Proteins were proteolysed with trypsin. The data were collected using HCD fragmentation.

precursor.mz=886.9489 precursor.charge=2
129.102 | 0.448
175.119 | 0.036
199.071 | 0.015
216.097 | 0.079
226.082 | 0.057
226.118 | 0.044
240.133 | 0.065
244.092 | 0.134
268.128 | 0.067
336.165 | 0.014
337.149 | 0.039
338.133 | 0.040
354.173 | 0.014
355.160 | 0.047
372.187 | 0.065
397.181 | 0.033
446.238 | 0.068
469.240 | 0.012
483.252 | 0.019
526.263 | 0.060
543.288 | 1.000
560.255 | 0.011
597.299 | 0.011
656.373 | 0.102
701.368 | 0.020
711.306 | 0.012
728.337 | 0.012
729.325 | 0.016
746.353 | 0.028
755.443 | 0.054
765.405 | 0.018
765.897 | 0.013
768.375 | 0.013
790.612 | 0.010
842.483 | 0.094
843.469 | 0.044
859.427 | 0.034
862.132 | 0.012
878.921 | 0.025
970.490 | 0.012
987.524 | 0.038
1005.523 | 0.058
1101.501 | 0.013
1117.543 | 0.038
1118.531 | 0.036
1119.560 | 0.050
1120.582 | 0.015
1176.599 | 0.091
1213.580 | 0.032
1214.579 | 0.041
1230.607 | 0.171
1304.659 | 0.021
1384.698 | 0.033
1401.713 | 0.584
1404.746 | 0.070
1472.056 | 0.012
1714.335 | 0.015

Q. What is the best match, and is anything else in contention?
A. NEKPQGNYSVIPPSSR
How sure: 99%
Could also be: nothing close

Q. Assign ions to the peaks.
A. 175.119 [y1] | 216.097 [a2] | 226.082 [b2-H2O] | 226.118 [int PQ] | 244.092 [b2] | 354.173 [b3-H2O] | 355.160 [b3-NH3] | 372.187 [b3] | 397.181 [int PQGN] | 446.238 [y4] | 469.240 [b4] | 526.263 [y5-NH3] | 543.288 [y5] | 597.299 [b5] | 656.373 [y6] | 701.368 [y13++] | 755.443 [y7] | 765.405 [y14++] | 768.375 [b7] | 842.483 [y8] | 987.524 [y9-H2O] | 1005.523 [y9] | 1117.543 [b10] | 1176.599 [y11] | 1213.580 [b11-NH3] | 1214.579 [b11-NH3 isotope] | 1230.607 [b11] | 1304.659 [y12] | 1384.698 [y13-NH3] | 1401.713 [y13]

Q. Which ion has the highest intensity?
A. m/z 543.288 is y5: the last 5 residues (PPSSR), charge 1+.

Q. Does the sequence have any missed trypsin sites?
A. No missed sites.